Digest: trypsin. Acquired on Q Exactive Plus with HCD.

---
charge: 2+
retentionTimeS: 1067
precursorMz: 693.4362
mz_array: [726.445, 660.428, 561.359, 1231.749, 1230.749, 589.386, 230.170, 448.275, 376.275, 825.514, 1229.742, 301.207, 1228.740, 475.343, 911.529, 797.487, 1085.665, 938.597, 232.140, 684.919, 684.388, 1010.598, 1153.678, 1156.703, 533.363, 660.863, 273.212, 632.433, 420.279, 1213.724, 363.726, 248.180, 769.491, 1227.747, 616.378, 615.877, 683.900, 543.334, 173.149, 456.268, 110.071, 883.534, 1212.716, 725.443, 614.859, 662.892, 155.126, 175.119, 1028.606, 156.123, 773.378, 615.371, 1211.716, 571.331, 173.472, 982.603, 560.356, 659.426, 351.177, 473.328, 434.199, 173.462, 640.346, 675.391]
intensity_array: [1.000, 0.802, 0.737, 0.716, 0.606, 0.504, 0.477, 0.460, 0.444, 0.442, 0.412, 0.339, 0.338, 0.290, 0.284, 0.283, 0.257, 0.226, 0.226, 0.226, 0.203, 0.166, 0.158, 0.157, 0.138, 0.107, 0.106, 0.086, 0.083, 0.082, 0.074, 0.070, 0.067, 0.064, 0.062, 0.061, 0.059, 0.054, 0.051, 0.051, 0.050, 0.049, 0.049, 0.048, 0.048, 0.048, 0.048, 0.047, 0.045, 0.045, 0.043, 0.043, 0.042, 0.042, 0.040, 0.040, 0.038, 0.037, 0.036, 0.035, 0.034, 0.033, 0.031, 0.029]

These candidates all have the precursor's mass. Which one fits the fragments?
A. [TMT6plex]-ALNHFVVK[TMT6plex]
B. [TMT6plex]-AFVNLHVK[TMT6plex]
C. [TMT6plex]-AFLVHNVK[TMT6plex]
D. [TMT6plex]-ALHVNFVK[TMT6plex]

[TMT6plex]-AFLVHNVK[TMT6plex], labeled C. b and y ions matched: 8 for A, 10 for B, 17 for C and 8 for D.

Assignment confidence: high, 99%
Labelled peaks:
y_4 726.445
b_4 660.428
b_3 561.359
y_3 589.386
intact tag 230.170
b_2 448.275
y_1 376.275
y_5 825.514
b_1 301.207
y_2 475.343
b_6 911.529
b_5 797.487
y_7 1085.665
y_6 938.597
precursor-NH3²⁺ 684.919
b_7 1010.598
a_3 533.363
a_1 273.212
a_4 632.433
a_2 420.279
y_4²⁺ 363.726
a_5 769.491
y_7²⁺ 543.334
b_6²⁺ 456.268
imm. H 110.071
a_6 883.534
a_7 982.603
internal VHN 351.177